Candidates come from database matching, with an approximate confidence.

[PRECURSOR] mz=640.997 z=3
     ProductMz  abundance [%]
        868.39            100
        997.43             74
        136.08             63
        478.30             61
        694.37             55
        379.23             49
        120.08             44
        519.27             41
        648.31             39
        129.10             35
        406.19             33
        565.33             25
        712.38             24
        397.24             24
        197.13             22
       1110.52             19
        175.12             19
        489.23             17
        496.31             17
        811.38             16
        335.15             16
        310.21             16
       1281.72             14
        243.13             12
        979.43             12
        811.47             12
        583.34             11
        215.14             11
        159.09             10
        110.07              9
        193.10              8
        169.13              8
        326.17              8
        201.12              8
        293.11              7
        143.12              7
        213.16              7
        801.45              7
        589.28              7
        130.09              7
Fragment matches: imm. Y = 136.08 | a2 = 169.13 | y1 = 175.12 | b2 = 197.13 | LS internal = 201.12 | VI internal = 213.16 | IE-CO internal = 215.14 | IE internal = 243.13 | YE internal = 293.11 | b3 = 310.21 | y2 = 335.15 | b4-H2O = 379.23 | b4 = 397.24 | y3 = 406.19 | b5-H2O = 478.30 | b5 = 496.31 | y4 = 519.27 | b6-H2O = 565.33 | b6 = 583.34 | y5 = 648.31 | b7-H2O = 694.37 | b7 = 712.38 | y6 = 811.38 | y7 = 868.39 | y8-H2O = 979.43 | y8 = 997.43 | y9 = 1110.52
First choice: [Delta:H(2)C(2)]-IGLSVSEVIEGYEIAC[Carbamidomethyl]R
Match confidence: probable
Mods: an acetaldehyde adduct on the N-terminus and carbamidomethylation on C16 | Theoretical neutral mass: 1919.9663 Da | Matched intensity: 81% | Protein: T-complex protein 1 subunit theta (CCT8, P50990) | Protein positions: 121-137 | Organism: Homo sapiens | Order not shown by the fragments: I1-G2

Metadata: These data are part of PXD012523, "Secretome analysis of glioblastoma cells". The sample was sourced from Homo sapiens. Sample conditions: strain: LN308 glioblastoma cell line; material: conditioned medium (secretome); medium: serum-free DMEM; extract: ethanol-precipitated proteins, tryptic digest. Digestion was done with trypsin. Tandem mass spectra were obtained on Q Exactive.